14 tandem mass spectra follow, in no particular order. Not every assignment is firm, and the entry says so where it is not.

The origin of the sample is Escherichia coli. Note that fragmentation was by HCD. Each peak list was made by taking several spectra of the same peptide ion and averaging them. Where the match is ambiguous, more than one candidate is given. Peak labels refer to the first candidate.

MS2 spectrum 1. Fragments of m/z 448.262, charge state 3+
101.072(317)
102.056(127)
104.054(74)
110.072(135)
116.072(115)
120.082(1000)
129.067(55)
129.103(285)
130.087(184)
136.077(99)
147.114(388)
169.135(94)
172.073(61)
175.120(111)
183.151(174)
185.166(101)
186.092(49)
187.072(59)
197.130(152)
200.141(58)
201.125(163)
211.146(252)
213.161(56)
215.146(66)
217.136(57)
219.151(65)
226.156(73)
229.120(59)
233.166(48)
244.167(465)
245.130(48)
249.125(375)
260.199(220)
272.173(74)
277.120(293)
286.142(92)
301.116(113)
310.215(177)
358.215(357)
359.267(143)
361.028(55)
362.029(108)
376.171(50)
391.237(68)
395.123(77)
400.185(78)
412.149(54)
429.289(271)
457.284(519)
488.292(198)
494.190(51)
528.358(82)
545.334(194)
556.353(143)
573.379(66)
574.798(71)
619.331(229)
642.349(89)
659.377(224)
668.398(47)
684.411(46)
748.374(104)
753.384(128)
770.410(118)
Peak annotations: 120.082 -> immonium F, 457.284 -> b4, 147.114 -> y1, 358.215 -> PLF internal, 101.072 -> immonium Q, 129.103 -> y1-H2O, 429.289 -> a4, 659.377 -> y6, 260.199 -> y2, 488.292 -> LFVQ internal, 545.334 -> y5, 130.087 -> y1-NH3, 310.215 -> b3, 197.130 -> b2, 359.267 -> y3, 556.353 -> b5, 102.056 -> immonium E, 770.410 -> y7-NH3, 301.116 -> NGE internal, 169.135 -> a2, 286.142 -> GEV internal, 642.349 -> y6-NH3, 528.358 -> a5, 400.185 -> NGEV internal, 684.411 -> b6
Leading candidate: VPLFVQNGEVIK, 0.99

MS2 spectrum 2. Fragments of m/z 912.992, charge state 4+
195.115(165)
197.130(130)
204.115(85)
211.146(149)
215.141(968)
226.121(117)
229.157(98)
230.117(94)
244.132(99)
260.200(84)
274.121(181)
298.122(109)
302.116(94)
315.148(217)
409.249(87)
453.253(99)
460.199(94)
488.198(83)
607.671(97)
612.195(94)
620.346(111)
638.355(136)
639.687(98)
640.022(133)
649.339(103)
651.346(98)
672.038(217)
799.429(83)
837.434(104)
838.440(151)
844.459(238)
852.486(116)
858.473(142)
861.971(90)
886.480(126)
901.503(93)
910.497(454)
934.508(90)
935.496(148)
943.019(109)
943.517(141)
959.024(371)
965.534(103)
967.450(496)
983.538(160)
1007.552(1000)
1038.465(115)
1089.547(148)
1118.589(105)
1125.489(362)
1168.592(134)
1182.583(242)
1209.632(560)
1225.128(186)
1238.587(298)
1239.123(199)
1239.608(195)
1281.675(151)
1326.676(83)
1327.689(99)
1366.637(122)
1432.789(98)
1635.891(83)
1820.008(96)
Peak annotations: 1007.552 -> y18++, 910.497 -> y16++, 959.024 -> y17++, 844.459 -> y22+++, 672.038 -> y18+++, 211.146 -> b2-NH3, 858.473 -> b15-NH3++, 640.022 -> y17+++ isotope, 1118.589 -> b10, 649.339 -> y6, 639.687 -> y17+++, 1820.008 -> y16, 901.503 -> y16-H2O++, 861.971 -> y15++, 1635.891 -> b14
Leading candidate: VKQALTEQGYYLQLPPPPEDLLKQHLSVMGQK, 0.60

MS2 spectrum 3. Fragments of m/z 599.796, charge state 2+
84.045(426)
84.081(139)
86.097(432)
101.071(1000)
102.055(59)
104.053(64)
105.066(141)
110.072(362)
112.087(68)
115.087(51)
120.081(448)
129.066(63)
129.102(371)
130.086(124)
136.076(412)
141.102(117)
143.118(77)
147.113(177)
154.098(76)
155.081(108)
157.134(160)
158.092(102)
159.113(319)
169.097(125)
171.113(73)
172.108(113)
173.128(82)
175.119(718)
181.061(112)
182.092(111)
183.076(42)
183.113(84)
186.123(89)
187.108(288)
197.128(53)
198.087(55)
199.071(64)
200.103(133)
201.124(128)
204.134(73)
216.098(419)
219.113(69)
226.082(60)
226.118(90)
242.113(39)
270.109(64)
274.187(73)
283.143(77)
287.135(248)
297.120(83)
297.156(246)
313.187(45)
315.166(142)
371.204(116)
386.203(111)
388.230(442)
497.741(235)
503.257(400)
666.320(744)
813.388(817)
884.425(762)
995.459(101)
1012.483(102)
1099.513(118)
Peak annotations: 101.071 -> immonium Q, 813.388 -> y6, 884.425 -> y7, 666.320 -> y5, 175.119 -> y1, 120.081 -> immonium F, 388.230 -> y3, 84.045 -> immonium Q-NH3, 216.098 -> SQ internal, 136.076 -> immonium Y, 503.257 -> y4, 159.113 -> a2, 187.108 -> b2, 287.135 -> SQA internal, 297.156 -> b3-H2O, 497.741 -> y8-H2O++, 315.166 -> b3, 200.103 -> QA internal, 169.097 -> b2-H2O, 1099.513 -> y9, 371.204 -> y3-NH3, 172.108 -> QA-CO internal, 386.203 -> b4, 158.092 -> y1-NH3, 1012.483 -> y8, 995.459 -> y8-NH3, 274.187 -> y2, 219.113 -> AF internal, 112.087 -> immonium R-NH3, 198.087 -> SQ-H2O internal
Leading candidate: VSQAFYDNVR, 0.99
From protein: Diguanylate cyclase DosC (dosC, P0AA89); Position in protein: 356-365

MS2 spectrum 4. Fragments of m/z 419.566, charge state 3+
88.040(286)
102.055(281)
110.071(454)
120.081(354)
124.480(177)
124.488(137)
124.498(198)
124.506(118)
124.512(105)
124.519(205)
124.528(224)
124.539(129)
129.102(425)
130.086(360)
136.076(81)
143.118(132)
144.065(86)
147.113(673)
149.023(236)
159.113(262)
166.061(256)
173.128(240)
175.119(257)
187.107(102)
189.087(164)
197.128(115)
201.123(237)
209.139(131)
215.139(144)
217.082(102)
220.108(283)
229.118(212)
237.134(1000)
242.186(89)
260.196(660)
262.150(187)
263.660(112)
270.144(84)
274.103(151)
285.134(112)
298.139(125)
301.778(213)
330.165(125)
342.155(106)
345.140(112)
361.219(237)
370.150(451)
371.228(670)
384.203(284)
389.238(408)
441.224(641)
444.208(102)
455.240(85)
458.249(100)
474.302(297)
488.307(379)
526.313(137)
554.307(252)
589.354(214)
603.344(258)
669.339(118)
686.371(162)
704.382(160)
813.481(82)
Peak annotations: 474.302 -> y4, 88.040 -> immonium D, 102.055 -> immonium E, 159.113 -> a2, 603.344 -> y5, 175.119 -> y1, 361.219 -> y3, 262.150 -> y2, 187.107 -> b2, 444.208 -> b5, 813.481 -> y7
Leading candidate: VSADAPLELVSR, 0.90
From protein: Protein YiiM (yiiM, P32157); Position in protein: 154-165

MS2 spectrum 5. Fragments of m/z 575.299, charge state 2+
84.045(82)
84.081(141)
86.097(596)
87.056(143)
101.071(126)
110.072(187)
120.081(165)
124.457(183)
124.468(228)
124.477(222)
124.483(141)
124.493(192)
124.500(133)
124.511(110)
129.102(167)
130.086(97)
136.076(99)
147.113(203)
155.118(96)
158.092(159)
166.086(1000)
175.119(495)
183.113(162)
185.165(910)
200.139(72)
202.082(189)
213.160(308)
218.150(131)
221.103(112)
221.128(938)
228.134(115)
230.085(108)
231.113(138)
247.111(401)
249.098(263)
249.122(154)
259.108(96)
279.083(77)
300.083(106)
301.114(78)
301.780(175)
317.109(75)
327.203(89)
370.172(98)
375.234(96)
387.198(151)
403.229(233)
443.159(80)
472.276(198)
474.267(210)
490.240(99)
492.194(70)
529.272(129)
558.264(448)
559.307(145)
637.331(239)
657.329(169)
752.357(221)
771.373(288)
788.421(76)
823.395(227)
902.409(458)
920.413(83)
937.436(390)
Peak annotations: 185.165 -> a2, 86.097 -> immonium L/I, 937.436 -> y9, 213.160 -> b2, 637.331 -> y6, 403.229 -> y4, 823.395 -> y8, 752.357 -> y7, 474.267 -> y5, 147.113 -> y1, 129.102 -> y1-H2O, 87.056 -> immonium N, 84.081 -> immonium K-NH3, 218.150 -> y2, 101.071 -> immonium Q, 136.076 -> immonium Y, 130.086 -> y1-NH3, 327.203 -> b3, 920.413 -> y9-NH3, 84.045 -> immonium Q-NH3, 301.114 -> NAD internal, 200.139 -> y2-H2O
Leading candidate: VLNADYAGQAK, 0.99
From protein: Succinylornithine transaminase (astC, P77581); Position in protein: 342-352

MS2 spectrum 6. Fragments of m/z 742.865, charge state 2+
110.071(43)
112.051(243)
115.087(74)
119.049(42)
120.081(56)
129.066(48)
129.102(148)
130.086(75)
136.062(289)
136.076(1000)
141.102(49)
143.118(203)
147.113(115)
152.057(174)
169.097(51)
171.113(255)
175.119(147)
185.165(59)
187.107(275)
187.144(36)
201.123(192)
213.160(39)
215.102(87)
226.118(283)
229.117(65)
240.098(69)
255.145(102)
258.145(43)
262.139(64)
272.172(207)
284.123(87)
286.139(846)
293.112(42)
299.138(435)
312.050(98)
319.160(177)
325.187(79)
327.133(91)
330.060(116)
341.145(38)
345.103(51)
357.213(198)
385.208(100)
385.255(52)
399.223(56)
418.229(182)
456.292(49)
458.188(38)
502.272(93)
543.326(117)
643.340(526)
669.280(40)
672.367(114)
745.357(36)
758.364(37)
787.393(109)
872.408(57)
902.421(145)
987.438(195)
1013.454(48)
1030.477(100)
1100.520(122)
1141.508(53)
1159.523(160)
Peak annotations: 286.139 -> b3, 643.340 -> y6, 171.113 -> b2, 143.118 -> a2, 357.213 -> a4, 987.438 -> y9, 418.229 -> y4, 319.160 -> y3, 129.102 -> y1-H2O, 1100.520 -> y10, 147.113 -> y1, 385.208 -> b4, 327.133 -> NDP internal, 325.187 -> PQV internal, 130.086 -> y1-NH3, 262.139 -> y2, 872.408 -> y8, 399.223 -> ADVI internal, 345.103 -> N(+0.98)ND internal, 258.145 -> a3, 341.145 -> DPQ internal, 458.188 -> IN(+0.98)ND internal, 758.364 -> y7
Leading candidate: VADVIN(+0.98)NDPQVGDK, 0.95

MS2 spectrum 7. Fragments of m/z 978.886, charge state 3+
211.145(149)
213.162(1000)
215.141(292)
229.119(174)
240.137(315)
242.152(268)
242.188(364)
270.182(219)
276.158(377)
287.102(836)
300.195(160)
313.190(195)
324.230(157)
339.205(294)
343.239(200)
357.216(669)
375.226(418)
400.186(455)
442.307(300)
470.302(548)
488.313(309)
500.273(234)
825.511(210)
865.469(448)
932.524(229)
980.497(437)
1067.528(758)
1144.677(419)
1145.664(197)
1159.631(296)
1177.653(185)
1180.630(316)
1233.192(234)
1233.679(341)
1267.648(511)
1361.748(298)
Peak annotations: 213.162 -> b2, 1067.528 -> y9, 357.216 -> b4, 470.302 -> b5, 1267.648 -> y11, 865.469 -> y7, 980.497 -> y8, 1144.677 -> b10, 375.226 -> y3, 276.158 -> y2, 1233.679 -> y21++ isotope, 1180.630 -> y10, 488.313 -> y4, 442.307 -> a5, 1361.748 -> y24++, 339.205 -> b4-H2O, 1233.192 -> y21++, 825.511 -> b8, 1145.664 -> b10 isotope, 229.119 -> VE internal, 300.195 -> b3, 324.230 -> PLL internal, 211.145 -> PL internal
Leading candidate: VISGLLEIYRPLLSLSLSDFTELVEK, 0.99
From protein: Deoxyguanosinetriphosphate triphosphohydrolase (dgt, P15723); Position in protein: 406-431

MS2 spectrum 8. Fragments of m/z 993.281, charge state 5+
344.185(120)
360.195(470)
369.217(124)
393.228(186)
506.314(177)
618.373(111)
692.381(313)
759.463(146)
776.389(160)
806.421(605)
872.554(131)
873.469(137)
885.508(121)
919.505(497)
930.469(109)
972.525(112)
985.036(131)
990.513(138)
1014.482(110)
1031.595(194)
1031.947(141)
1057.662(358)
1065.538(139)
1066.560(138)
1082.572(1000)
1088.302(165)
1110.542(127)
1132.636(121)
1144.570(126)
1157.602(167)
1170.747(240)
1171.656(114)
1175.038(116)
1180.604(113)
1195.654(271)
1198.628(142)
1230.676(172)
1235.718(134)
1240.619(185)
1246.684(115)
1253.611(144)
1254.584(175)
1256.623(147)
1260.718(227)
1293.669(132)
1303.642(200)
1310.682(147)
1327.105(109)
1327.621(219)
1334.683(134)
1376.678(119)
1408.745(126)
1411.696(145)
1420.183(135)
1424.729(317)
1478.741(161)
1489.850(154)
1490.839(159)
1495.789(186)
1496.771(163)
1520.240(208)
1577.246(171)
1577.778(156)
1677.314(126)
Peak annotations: 1082.572 -> y9, 806.421 -> y7, 919.505 -> y8, 692.381 -> y6, 1195.654 -> y10, 1303.642 -> b23++, 393.228 -> y3, 506.314 -> y4, 1577.246 -> b28++, 1496.771 -> y13, 1478.741 -> y13-H2O, 1310.682 -> y11, 1411.696 -> b25-H2O++, 1065.538 -> y9-NH3, 1293.669 -> y11-NH3, 1677.314 -> b30++, 369.217 -> b4-H2O
Leading candidate: VTSVFFAMTAAHTN(+0.98)DELQRLDEQFSAELAELAN(+0.98)DIYLNGELFAR, 0.90
From protein: Dipeptidyl carboxypeptidase (dcp, P24171); Position in protein: 72-115

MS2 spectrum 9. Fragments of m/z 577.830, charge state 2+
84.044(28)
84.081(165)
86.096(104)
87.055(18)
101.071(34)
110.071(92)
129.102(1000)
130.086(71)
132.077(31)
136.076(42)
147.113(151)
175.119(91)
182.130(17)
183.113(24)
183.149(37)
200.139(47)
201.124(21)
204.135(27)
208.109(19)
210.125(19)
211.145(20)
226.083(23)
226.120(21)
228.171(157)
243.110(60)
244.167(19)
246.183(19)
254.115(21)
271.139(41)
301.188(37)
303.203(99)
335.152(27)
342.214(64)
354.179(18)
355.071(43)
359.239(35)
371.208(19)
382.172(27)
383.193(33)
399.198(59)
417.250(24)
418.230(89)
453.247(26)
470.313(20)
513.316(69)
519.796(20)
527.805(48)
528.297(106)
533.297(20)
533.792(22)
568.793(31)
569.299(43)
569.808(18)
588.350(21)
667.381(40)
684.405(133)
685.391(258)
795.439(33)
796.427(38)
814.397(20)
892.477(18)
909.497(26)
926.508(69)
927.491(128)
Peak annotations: 129.102 -> y1-H2O, 685.391 -> y7, 84.081 -> immonium K-NH3, 228.171 -> b2, 147.113 -> y1, 927.491 -> y9, 528.297 -> y10++, 86.096 -> immonium L/I, 303.203 -> y3, 418.230 -> y4, 130.086 -> y1-NH3, 342.214 -> b3, 796.427 -> y8-NH3, 101.071 -> immonium Q, 383.193 -> PGIN(+0.98) internal, 84.044 -> immonium Q-NH3, 453.247 -> b4-NH3, 211.145 -> b2-NH3, 371.208 -> KNQ internal, 246.183 -> y2, 87.055 -> immonium N
Leading candidate: VKNQPGIN(+0.98)GVK, 0.99
From protein: Iron-sulfur cluster carrier protein (mrp, P0AF08); Position in protein: 97-107

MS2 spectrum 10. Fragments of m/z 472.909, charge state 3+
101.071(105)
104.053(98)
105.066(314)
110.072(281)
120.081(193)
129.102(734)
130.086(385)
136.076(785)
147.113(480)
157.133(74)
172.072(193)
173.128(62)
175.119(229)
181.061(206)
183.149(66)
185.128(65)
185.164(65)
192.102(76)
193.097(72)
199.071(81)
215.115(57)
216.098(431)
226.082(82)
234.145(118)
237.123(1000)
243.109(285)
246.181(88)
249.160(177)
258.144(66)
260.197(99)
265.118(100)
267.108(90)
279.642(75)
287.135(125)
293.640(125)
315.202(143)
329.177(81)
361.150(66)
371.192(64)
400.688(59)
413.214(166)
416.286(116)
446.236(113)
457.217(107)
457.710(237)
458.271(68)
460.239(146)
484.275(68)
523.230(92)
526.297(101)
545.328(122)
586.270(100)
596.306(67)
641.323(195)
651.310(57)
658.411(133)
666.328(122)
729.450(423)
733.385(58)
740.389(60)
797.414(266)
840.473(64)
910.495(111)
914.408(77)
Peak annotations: 237.123 -> a2, 136.076 -> immonium Y, 129.102 -> y1-H2O, 147.113 -> y1, 130.086 -> y1-NH3, 243.109 -> NGA internal, 110.072 -> immonium H, 797.414 -> y7, 641.323 -> y5, 413.214 -> y3, 910.495 -> y8, 526.297 -> y4, 265.118 -> b2, 258.144 -> y2-H2O, 361.150 -> b3-H2O, 740.389 -> y6
Leading candidate: TYNGALGVDIHEK, 0.99
From protein: Alkaline phosphatase (phoA, P00634); Position in protein: 137-149

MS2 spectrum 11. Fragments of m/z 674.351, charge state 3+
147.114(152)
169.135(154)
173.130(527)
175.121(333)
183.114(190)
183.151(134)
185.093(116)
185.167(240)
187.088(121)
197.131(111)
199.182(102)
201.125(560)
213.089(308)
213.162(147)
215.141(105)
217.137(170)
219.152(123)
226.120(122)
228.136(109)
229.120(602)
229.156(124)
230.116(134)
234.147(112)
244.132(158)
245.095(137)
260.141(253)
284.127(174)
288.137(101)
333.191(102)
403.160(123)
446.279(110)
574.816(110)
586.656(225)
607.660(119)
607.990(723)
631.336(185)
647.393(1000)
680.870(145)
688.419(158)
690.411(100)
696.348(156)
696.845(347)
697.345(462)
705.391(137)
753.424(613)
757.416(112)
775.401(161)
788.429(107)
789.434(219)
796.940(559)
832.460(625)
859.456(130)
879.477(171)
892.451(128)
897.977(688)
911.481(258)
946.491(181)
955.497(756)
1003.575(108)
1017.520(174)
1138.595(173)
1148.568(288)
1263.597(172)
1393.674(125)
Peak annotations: 201.125 -> b2, 173.130 -> a2, 175.121 -> y1, 183.114 -> b2-H2O, 688.419 -> y6, 607.660 -> y16+++, 446.279 -> y4, 333.191 -> y3
Leading candidate: TVPM(+15.99)FN(+0.98)EALAELNKIASR, 0.85
From protein: Small ribosomal subunit protein uS2 (rpsB, P0A7V0); Position in protein: 46-63

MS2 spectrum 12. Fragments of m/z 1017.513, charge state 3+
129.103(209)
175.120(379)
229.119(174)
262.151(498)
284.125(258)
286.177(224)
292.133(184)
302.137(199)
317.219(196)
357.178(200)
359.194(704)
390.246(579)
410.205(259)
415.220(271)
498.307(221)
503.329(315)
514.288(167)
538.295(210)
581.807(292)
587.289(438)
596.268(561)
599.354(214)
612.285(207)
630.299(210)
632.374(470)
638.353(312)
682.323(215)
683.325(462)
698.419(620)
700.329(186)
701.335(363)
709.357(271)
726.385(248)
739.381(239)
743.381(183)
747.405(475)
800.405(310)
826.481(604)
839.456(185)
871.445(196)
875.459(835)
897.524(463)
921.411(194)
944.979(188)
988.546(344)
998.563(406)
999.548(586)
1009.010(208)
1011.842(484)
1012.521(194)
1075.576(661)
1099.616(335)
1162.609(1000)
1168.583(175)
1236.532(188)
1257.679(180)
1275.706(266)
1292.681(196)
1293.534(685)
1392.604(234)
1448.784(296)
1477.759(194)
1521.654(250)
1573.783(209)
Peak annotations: 1162.609 -> y10, 875.459 -> y7, 1075.576 -> y9, 698.419 -> b6, 826.481 -> b7, 390.246 -> y3, 262.151 -> y2, 1011.842 -> prec-NH3+++, 747.405 -> y6, 632.374 -> y5, 897.524 -> b8, 998.563 -> b9, 175.120 -> y1, 988.546 -> y8, 1099.616 -> b10, 503.329 -> y4, 638.353 -> y11++, 581.807 -> y10++, 1275.706 -> y11, 739.381 -> y13++, 498.307 -> b4, 599.354 -> b5, 538.295 -> y9++, 1573.783 -> b15, 357.178 -> IQD internal, 1477.759 -> y13, 944.979 -> b18++, 1257.679 -> b12, 229.119 -> DL internal
Leading candidate: VRELTVQATTGTNSDSDLSSIQDEIKSR, 0.99

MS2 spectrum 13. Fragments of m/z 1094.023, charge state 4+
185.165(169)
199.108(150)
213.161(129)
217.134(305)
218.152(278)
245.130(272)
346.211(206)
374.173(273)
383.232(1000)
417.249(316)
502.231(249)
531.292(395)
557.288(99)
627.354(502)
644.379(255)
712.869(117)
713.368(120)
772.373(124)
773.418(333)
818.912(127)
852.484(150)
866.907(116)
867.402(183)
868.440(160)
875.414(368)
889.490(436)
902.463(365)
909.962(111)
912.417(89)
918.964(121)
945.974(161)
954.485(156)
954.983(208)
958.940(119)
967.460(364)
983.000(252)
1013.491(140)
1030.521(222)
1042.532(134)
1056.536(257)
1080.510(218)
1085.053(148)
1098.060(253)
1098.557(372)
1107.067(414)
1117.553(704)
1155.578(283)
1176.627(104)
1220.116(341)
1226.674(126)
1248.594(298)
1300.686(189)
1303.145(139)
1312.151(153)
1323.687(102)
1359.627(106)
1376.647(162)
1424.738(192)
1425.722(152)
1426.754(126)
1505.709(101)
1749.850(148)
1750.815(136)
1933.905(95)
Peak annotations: 1117.553 -> y10, 627.354 -> y6-NH3, 1107.067 -> b21++, 531.292 -> y5, 1098.557 -> b21-NH3++, 902.463 -> y8, 1220.116 -> b23++, 773.418 -> y7, 417.249 -> y4, 217.134 -> PF-CO internal, 1248.594 -> y11, 1155.578 -> b22++, 218.152 -> y2, 374.173 -> PFE internal, 245.130 -> PF internal, 1056.536 -> b20++, 644.379 -> y6, 1098.060 -> b21-H2O++, 983.000 -> b19++, 1030.521 -> y9, 954.983 -> b18++ isotope, 346.211 -> y3, 1424.738 -> b13, 867.402 -> y15-NH3++, 185.165 -> a2, 945.974 -> b18-NH3++, 868.440 -> b16++, 954.485 -> b18++, 1312.151 -> b25++, 1425.722 -> b27-NH3++, 199.108 -> TP internal, 1013.491 -> y9-NH3, 1303.145 -> b25-H2O++, 1750.815 -> y15, 213.161 -> b2, 818.912 -> b15++, 918.964 -> b17++, 713.368 -> b13++ isotope, 958.940 -> y17-H2O++, 712.869 -> b13++, 866.907 -> y15-H2O++, 909.962 -> b17-H2O++, 1359.627 -> y12-H2O, 1176.627 -> b11, 1323.687 -> b12, 557.288 -> b6
Leading candidate: VLGTGEKPAWHFTPDVTAGFTPEPSPFEQ(+0.98)MSQEELNAQAK, 0.99
From protein: Periplasmic murein peptide-binding protein MppA (mppA, P77348); Position in protein: 326-365

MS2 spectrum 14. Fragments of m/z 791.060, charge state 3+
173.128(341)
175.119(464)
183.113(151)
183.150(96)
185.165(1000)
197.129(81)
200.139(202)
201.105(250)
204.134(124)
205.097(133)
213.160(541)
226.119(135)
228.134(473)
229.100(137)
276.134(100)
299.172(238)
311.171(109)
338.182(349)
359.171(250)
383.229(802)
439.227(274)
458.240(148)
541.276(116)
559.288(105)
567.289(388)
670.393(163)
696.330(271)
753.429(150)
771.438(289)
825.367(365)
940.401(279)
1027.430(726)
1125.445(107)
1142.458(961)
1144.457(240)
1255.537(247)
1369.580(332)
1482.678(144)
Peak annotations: 185.165 -> a2, 1142.458 -> y9, 1027.430 -> y8, 213.160 -> b2, 175.119 -> y1, 567.289 -> y4, 825.367 -> y6, 338.182 -> y2, 771.438 -> b8-H2O, 940.401 -> y7, 439.227 -> y3, 696.330 -> y5, 1255.537 -> y10, 670.393 -> b7-H2O, 205.097 -> FG internal, 1125.445 -> y9-NH3, 276.134 -> FGA internal
Leading candidate: VIFGATVTVLN(+0.98)LDSDEEQTYR, 0.99
From protein: Transcription elongation factor GreA (greA, P0A6W5); Position in protein: 86-106